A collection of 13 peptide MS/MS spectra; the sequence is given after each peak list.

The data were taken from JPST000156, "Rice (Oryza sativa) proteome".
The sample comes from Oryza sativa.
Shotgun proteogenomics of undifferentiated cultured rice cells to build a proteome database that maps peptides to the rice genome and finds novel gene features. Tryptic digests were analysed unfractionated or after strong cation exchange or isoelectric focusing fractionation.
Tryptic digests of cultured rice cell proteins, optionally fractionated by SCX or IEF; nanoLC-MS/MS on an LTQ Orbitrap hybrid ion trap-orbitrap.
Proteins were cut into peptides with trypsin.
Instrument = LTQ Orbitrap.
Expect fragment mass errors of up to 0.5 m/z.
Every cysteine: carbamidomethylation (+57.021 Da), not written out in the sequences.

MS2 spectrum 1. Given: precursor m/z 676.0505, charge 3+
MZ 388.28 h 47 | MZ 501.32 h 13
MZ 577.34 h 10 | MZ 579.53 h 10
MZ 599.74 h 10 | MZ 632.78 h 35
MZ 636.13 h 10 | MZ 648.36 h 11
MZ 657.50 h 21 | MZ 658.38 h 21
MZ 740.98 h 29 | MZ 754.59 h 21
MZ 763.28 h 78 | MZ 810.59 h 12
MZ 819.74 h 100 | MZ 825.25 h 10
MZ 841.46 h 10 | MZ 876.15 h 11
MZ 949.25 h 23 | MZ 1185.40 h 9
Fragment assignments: y3 (388.28); y4 (501.32); y10(2+) (579.53); y11(2+) (636.13); b14-H2O(2+) (754.59); b14(2+) (763.28); b15(2+) (819.74); y7 (841.46); y17(2+) (949.25); b11 (1185.40)
Putative peptide: QSDLQALLCGVLQVIIQK [good]
Mods: only the fixed ones | Calculated monoisotopic mass: 2025.1292 Da

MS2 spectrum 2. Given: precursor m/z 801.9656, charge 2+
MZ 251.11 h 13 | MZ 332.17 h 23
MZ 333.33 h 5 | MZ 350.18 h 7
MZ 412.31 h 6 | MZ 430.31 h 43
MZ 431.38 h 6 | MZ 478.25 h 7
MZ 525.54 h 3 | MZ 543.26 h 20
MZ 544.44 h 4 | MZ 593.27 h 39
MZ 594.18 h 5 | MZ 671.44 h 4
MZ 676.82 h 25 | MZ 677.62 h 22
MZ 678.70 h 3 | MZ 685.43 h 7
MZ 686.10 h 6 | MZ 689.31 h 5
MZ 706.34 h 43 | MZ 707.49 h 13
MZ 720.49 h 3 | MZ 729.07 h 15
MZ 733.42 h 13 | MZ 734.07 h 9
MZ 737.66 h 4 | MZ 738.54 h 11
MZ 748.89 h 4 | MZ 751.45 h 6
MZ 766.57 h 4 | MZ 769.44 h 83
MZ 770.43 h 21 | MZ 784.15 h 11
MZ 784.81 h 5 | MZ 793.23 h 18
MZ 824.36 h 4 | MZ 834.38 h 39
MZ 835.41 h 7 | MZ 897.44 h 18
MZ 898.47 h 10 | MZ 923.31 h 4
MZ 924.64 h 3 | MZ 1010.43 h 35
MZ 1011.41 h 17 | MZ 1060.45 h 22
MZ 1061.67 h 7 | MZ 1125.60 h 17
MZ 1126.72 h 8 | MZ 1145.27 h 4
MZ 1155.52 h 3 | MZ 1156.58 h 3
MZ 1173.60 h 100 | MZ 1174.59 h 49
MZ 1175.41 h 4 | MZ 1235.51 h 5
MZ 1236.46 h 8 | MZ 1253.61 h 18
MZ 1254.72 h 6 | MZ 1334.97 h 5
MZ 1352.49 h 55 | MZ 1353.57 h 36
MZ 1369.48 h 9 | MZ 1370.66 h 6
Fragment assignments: b2 (251.11); b3-H2O (332.17); b3 (350.18); y4-H2O (412.31); y4 (430.31); y4 13C (431.38); b4 (478.25); y5 (543.26); y5 13C (544.44); b5 (593.27); b5 13C (594.18); b6-NH3 (689.31); b6 (706.34); b6 13C (707.49); b13(2+) (729.07); y13(2+) (733.42); y7-H2O (751.45); y7 (769.44); y7 13C (770.43); b7 (834.38); b7 13C (835.41); y8 (897.44); y8 13C (898.47); y9 (1010.43); y9 13C (1011.41); b9 (1060.45); y10 (1125.60); y10 13C (1126.72); b10-H2O (1155.52); b10-NH3 (1156.58); b10 (1173.60); b10 13C (1174.59); y11 (1253.61); y11 13C (1254.72)
Putative peptide: HIVQDLKPEIPVSK [firm]
Mods: none | Calculated monoisotopic mass: 1601.9141 Da

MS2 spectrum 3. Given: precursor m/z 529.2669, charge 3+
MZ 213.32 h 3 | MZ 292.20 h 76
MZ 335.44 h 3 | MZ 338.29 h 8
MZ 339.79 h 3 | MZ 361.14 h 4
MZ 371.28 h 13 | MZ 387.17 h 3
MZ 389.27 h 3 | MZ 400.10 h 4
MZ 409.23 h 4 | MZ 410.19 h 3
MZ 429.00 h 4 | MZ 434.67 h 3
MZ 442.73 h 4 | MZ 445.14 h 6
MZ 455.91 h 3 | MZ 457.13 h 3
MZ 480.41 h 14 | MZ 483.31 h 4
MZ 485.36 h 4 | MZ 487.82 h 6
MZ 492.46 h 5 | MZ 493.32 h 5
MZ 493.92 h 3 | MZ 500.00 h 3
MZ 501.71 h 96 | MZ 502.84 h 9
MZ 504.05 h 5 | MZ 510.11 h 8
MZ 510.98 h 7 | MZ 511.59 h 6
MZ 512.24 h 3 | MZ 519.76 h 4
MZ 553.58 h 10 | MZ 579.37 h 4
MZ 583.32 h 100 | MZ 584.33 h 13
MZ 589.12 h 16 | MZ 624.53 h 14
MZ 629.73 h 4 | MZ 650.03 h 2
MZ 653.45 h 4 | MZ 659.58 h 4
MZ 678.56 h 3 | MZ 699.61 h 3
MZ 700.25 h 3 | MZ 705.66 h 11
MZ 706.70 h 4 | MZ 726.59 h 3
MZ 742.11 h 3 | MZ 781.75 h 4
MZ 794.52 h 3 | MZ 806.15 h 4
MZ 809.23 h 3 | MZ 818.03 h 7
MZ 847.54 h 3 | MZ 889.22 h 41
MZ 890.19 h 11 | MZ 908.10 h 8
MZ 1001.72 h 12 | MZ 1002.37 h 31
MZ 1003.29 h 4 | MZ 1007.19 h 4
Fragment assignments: y2 (338.29); y3 (409.23); y4 or b5 (480.41); b11(2+) or y10(2+) (553.58); y5 (579.37); b12(2+) (589.12); y6 (678.56); y13(2+) (699.61)
Putative peptide: TSAYGDDVVVVAAYR [good]
Mods: none | Calculated monoisotopic mass: 1584.7784 Da

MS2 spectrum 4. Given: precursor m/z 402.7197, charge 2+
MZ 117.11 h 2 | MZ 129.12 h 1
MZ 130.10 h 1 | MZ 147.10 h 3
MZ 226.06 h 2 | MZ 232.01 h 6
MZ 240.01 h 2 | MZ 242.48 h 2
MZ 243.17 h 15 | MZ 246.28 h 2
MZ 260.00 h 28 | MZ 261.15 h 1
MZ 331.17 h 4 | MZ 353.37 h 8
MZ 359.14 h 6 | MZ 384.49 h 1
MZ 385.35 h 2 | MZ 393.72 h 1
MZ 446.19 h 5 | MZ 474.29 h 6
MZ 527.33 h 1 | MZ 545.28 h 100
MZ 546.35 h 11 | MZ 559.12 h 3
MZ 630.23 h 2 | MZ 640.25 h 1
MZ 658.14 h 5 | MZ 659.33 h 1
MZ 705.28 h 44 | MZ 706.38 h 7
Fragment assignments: y1 (147.10); a2 (232.01); b2-NH3 (243.17); b2 (260.00); b3 (331.17); y6(2+) (353.37); y3 (359.14); b4 (446.19); y4 (474.29); y5 (545.28); y5 13C (546.35); b5 (559.12); b6 (658.14); b6 13C (659.33); y6 (705.28); y6 13C (706.38)
Putative peptide: VCADLVK [firm]
Mods: only the fixed ones | Calculated monoisotopic mass: 803.4211 Da

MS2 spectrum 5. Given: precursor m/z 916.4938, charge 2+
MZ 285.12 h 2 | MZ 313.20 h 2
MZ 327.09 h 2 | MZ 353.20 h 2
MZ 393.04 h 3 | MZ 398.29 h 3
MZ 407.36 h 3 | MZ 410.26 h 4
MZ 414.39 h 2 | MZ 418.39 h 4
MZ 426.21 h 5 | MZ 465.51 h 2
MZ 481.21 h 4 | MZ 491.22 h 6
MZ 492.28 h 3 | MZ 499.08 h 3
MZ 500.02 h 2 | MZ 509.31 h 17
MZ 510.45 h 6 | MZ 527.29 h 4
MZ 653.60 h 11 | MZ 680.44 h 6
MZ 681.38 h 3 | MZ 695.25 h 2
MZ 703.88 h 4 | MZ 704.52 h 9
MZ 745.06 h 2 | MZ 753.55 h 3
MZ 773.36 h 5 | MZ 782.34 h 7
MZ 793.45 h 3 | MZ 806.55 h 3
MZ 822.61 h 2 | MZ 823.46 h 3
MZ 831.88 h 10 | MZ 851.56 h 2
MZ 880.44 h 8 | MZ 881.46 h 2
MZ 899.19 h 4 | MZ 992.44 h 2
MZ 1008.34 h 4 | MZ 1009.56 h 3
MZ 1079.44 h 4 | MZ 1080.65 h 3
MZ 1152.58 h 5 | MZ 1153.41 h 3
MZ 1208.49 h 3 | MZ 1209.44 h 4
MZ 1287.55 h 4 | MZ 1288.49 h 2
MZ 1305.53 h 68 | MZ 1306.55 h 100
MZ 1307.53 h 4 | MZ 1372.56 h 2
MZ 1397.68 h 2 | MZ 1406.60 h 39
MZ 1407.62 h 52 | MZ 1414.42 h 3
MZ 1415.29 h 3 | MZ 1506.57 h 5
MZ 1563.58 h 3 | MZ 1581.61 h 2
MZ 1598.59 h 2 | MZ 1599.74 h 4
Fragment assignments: b4 (327.09); a5 (398.29); y4 (418.39); b5 (426.21); b6-H2O (509.31); b6-H2O 13C (510.45); b6 (527.29); y12(2+) (653.60); y6 (680.44); y6 13C (681.38); y13(2+) (703.88); y7 (793.45); y16(2+) (831.88); y8 (880.44); y8 13C (881.46); y9 (1008.34); y10 (1079.44); b12 (1152.58); b12 13C (1153.41); y11 (1208.49); y12-H2O (1287.55); y12 (1305.53); b14-NH3 (1397.68); y13 (1406.60)
Putative peptide: IGVGVTPEAQSIFDALSK [firm]
Mods: none | Calculated monoisotopic mass: 1830.9727 Da

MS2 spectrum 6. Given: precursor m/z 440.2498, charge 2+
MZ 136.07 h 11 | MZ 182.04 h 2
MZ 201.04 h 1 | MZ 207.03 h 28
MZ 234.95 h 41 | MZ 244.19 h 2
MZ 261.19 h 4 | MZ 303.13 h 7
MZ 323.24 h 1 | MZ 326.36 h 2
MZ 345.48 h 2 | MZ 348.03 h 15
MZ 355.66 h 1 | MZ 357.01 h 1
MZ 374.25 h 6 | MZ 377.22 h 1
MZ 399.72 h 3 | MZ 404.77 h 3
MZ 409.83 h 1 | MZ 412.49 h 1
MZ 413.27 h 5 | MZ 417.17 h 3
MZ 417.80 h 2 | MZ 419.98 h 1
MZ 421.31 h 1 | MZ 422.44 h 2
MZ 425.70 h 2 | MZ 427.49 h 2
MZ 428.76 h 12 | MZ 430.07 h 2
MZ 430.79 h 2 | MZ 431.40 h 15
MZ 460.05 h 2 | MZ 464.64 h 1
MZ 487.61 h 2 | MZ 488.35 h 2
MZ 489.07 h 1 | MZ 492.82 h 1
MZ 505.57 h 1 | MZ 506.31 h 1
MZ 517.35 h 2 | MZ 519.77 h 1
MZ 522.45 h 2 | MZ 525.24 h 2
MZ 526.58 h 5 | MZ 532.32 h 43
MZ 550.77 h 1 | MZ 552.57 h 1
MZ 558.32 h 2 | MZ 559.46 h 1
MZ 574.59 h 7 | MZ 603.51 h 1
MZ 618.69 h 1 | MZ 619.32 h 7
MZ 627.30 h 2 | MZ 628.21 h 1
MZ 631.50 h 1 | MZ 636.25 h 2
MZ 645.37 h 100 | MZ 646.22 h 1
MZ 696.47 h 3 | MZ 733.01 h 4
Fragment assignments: imm(Y) (136.07); a2 (207.03); b2 (234.95); y2 (261.19); b3 (348.03); y3 (374.25); y7(2+) (404.77); b4-H2O (417.17); prec-H2O(2+) (431.40); y5 (532.32); b6 (619.32); y6-H2O (627.30); y6-H2O 13C (628.21); y6 (645.37); y6 13C (646.22)
Putative peptide: AYLSALNK [firm]
Mods: none | Calculated monoisotopic mass: 878.4862 Da

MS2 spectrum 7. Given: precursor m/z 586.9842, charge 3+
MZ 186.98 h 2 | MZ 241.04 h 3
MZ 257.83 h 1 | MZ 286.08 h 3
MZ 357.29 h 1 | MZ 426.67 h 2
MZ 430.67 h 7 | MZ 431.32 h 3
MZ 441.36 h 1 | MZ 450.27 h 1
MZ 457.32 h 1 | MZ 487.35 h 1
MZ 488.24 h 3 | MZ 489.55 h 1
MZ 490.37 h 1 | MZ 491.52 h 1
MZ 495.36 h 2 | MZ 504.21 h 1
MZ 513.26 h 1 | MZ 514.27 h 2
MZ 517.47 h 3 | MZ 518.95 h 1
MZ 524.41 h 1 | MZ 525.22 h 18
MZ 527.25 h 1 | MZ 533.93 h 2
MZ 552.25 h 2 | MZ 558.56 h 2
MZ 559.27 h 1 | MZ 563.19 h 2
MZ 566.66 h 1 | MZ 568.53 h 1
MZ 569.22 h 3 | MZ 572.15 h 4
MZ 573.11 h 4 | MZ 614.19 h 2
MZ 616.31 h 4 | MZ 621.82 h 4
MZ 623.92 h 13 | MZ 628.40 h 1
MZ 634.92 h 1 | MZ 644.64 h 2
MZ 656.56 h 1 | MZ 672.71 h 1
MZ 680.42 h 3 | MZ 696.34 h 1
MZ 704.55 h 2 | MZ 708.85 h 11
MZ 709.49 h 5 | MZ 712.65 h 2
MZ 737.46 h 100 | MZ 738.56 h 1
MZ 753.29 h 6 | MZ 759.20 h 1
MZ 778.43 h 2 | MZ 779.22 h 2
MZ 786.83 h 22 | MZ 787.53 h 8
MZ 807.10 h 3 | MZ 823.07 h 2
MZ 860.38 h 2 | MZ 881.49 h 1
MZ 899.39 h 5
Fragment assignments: b3 (286.08); y8(2+) (430.67); y9(2+) (488.24); y5 (517.47); y15(3+) (525.22); b11(2+) (572.15); y6 (616.31); b12(2+) (621.82); y11(2+) (623.92); y12(2+) (680.42); y13(2+) (708.85); y14(2+) (737.46); y15(2+) (786.83); b16(2+) (807.10); y8 (860.38); b9 (899.39)
Putative peptide: DAVGGLDRDPFVSLLGK [firm]
Mods: none | Calculated monoisotopic mass: 1757.9312 Da

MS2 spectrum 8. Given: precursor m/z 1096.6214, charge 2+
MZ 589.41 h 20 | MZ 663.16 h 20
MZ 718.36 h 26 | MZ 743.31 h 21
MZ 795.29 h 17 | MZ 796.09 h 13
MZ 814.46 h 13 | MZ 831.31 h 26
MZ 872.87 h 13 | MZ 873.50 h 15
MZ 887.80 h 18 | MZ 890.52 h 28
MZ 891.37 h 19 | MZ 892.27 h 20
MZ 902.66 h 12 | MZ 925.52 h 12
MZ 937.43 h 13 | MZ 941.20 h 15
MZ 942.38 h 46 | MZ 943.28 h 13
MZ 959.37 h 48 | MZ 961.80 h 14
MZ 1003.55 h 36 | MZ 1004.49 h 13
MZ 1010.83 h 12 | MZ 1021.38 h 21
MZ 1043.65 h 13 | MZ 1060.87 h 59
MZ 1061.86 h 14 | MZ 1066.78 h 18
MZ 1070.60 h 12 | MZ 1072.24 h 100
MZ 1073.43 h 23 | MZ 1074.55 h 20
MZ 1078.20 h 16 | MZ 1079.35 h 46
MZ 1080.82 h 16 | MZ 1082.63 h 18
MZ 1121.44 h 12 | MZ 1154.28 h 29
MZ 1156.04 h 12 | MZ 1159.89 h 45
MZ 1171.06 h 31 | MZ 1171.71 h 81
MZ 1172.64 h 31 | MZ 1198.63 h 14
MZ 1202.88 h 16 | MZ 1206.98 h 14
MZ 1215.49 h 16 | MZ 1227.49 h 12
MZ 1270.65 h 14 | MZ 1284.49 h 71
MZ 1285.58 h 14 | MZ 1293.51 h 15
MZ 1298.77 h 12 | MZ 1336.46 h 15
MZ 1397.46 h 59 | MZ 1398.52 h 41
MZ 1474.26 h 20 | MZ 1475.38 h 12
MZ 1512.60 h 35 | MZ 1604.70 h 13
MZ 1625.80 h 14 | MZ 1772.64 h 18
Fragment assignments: y5 (589.41); b6-NH3 (663.16); y6 (718.36); b7 (795.29); y7 (831.31); y16(2+) (937.43); y8-NH3 (942.38); y8-NH3 13C (943.28); y8 (959.37); y17(2+) (1010.83); b9 (1021.38); y9 (1072.24); y9 13C (1073.43); y10 (1171.71); y10 13C (1172.64); b11-H2O (1215.49); y11 (1284.49); y11 13C (1285.58); y12 (1397.46); y12 13C (1398.52); y13 (1512.60); y14 (1625.80); y15 (1772.64)
Putative peptide: NGFTFLDLIVIQIESLNKK [firm]
Mods: none | Calculated monoisotopic mass: 2191.2253 Da

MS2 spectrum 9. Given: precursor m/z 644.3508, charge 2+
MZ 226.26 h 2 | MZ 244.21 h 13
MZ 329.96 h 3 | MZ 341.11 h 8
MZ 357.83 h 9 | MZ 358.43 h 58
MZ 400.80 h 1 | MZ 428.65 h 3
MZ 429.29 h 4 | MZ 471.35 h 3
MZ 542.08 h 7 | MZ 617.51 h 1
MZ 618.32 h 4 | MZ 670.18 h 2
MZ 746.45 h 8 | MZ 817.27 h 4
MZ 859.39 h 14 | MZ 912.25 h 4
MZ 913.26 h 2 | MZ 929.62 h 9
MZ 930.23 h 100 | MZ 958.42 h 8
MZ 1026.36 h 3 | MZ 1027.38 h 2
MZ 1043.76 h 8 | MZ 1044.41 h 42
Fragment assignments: y2 (244.21); b3 (329.96); y3-NH3 (341.11); y3 (358.43); b4 (429.29); y4 (471.35); b5 (542.08); y5 (618.32); b6 (670.18); y6 (746.45); b7 (817.27); y7 (859.39); b8-H2O (912.25); b8 (930.23); y8 (958.42); b9-H2O (1026.36); b9 (1044.41)
Putative peptide: DDVVIQFLNPK [firm]
Mods: none | Calculated monoisotopic mass: 1286.6871 Da

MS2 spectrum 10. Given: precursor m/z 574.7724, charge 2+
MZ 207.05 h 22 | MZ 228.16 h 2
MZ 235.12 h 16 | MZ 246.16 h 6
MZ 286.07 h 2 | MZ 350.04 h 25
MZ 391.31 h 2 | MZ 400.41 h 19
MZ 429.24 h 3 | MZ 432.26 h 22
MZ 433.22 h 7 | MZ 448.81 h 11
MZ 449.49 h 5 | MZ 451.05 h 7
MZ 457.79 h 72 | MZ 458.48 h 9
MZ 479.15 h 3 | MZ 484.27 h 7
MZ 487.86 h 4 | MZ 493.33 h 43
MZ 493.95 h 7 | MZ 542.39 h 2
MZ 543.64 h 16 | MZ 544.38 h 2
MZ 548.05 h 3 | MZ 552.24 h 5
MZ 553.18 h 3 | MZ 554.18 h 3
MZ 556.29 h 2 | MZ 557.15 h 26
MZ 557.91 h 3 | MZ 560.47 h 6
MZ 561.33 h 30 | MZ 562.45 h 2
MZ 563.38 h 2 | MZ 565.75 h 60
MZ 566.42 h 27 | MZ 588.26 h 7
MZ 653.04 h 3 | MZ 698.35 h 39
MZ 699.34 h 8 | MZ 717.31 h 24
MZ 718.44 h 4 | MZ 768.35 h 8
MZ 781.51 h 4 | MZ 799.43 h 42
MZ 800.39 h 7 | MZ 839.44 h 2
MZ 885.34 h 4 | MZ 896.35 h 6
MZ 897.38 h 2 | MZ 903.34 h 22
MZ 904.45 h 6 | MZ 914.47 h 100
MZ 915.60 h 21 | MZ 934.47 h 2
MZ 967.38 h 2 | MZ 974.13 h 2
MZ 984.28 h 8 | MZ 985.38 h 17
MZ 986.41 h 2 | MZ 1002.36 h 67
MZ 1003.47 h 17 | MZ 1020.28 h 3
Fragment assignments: a2 (207.05); y2-H2O (228.16); b2 (235.12); y2 (246.16); b3 (350.04); y6(2+) (400.41); y3 (432.26); y7-H2O(2+) (448.81); b4 (451.05); y7(2+) (457.79); y8(2+) (493.33); y4 (561.33); y4 13C (562.45); prec-H2O(2+) (565.75); b5 (588.26); y5 (698.35); y5 13C (699.34); b6 (717.31); b6 13C (718.44); y6 (799.43); y6 13C (800.39); b7-H2O (885.34); y7-H2O (896.35); b7 (903.34); b7 13C (904.45); y7 (914.47); y7 13C (915.60); y8-H2O (967.38); y8 (985.38); y8 13C (986.41); b8 (1002.36); b8 13C (1003.47)
Putative peptide: YADTHEWVK [firm]
Mods: none | Calculated monoisotopic mass: 1147.5298 Da

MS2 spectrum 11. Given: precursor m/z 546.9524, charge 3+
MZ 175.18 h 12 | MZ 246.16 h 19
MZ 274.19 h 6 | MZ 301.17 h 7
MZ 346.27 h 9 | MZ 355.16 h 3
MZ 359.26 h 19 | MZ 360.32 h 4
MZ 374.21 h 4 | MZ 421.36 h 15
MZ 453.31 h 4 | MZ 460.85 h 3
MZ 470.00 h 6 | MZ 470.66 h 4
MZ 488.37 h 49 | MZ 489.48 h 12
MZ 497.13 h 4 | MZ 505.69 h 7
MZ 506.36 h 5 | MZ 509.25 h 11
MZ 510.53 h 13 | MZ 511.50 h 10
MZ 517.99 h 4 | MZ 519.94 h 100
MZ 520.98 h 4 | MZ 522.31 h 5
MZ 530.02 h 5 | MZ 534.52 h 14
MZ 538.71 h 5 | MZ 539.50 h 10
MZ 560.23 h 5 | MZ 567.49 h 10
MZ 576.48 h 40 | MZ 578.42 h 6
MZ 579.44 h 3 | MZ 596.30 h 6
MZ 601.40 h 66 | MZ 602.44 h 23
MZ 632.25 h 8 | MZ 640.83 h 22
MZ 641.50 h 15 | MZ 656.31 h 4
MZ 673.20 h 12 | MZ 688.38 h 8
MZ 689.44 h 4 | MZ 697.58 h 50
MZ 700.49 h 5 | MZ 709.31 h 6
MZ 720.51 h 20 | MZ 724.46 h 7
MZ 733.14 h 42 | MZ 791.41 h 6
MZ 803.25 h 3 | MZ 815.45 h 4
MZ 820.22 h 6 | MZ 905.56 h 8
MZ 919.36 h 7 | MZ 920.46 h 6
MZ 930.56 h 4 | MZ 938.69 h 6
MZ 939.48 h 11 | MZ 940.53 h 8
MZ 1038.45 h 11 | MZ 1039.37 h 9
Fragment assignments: y1 (175.18); y2 (246.16); y5(2+) (301.17); b7-H2O(2+) (346.27); b7(2+) (355.16); y3 (359.26); y3 13C (360.32); y4 (488.37); y4 13C (489.48); b5 (509.25); b10(2+) (519.94); y9(2+) (522.31); b11-H2O(2+) (567.49); b11(2+) (576.48); b6 (596.30); y5 (601.40); y5 13C (602.44); b12(2+) (640.83); b13-H2O(2+) (688.38); b13(2+) (697.58); y6 (700.49); b7 (709.31); b14(2+) (733.14); y7 (815.45); y8 (930.56); b9 (939.48); b9 13C (940.53); b10 (1038.45); b10 13C (1039.37)
Putative peptide: HSGNISLDDVIEIAR [firm]
Mods: none | Calculated monoisotopic mass: 1637.8373 Da

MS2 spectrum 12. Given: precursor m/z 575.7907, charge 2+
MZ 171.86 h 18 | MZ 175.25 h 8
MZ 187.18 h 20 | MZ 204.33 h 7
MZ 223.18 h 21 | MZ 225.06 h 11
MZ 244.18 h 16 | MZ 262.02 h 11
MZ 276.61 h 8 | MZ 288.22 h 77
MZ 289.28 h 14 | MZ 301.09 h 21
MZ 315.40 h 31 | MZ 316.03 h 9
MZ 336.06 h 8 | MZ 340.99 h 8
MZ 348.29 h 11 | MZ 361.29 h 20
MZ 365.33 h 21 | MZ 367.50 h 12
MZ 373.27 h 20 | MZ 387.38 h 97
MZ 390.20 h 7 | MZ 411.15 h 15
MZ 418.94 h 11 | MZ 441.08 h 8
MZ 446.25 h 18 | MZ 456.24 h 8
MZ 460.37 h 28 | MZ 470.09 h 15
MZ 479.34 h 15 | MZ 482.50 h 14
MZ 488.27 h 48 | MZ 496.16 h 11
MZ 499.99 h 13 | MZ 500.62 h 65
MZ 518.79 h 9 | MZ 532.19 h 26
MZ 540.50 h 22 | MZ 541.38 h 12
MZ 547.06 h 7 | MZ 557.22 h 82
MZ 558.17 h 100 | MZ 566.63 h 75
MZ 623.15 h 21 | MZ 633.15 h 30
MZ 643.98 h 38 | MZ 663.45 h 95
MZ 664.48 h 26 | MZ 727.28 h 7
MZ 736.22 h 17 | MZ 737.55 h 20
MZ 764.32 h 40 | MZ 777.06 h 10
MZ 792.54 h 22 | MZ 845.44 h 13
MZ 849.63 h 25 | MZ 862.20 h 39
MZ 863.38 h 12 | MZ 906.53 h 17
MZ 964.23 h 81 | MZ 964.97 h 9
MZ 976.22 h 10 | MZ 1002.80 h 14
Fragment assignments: y1 (175.25); b2 (187.18); y2 (288.22); b4-H2O (340.99); y3 (387.38); y4-H2O (482.50); b5 (488.27); y4 (500.62); prec-H2O(2+) (566.63); y5 (663.45); y5 13C (664.48); b7 (764.32); y6 (792.54); b8-H2O (845.44); y7 (849.63); y8 (964.23)
Putative peptide: GEDGEYIVLR [firm]
Mods: none | Calculated monoisotopic mass: 1149.5666 Da

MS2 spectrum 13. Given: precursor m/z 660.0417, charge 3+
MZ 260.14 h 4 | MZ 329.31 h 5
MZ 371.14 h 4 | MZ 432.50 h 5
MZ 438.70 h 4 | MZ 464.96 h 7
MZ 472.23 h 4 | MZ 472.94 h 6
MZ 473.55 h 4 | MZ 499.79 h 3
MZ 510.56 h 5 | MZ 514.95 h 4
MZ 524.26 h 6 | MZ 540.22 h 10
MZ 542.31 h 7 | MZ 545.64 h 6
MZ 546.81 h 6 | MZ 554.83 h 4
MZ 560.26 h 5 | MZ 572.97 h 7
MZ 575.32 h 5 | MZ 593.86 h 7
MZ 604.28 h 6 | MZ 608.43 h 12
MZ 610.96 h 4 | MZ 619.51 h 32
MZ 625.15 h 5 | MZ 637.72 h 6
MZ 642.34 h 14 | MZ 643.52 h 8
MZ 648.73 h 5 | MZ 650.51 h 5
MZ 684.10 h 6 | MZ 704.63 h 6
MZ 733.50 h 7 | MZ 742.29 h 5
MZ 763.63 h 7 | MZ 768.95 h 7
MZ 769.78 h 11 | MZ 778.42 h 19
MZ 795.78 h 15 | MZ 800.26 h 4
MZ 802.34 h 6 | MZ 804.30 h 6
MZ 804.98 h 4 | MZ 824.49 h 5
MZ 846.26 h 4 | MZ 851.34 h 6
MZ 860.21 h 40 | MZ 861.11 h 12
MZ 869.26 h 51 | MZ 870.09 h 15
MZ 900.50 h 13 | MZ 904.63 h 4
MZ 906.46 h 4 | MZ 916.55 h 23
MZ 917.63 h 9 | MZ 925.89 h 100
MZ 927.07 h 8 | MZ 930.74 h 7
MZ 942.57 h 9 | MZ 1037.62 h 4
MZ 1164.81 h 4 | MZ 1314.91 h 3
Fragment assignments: y2 (260.14); b10(2+) (540.22); b11(2+) (608.43); y10(2+) (619.51); y11(2+) (684.10); y12(2+) (733.50); y6 (763.63); y13(2+) (768.95); b14-H2O(2+) or b14-NH3(2+) (769.78); b14(2+) (778.42); y14-H2O(2+) or y14-NH3(2+) (795.78); b15(2+) (860.21); y15(2+) (869.26); y7 (900.50); b16(2+) or y16-H2O(2+) (916.55); y16(2+) (925.89); y8 (1037.62)
Putative peptide: KLEAAVESIHHNLLYLK [firm]
Mods: none | Calculated monoisotopic mass: 1977.1047 Da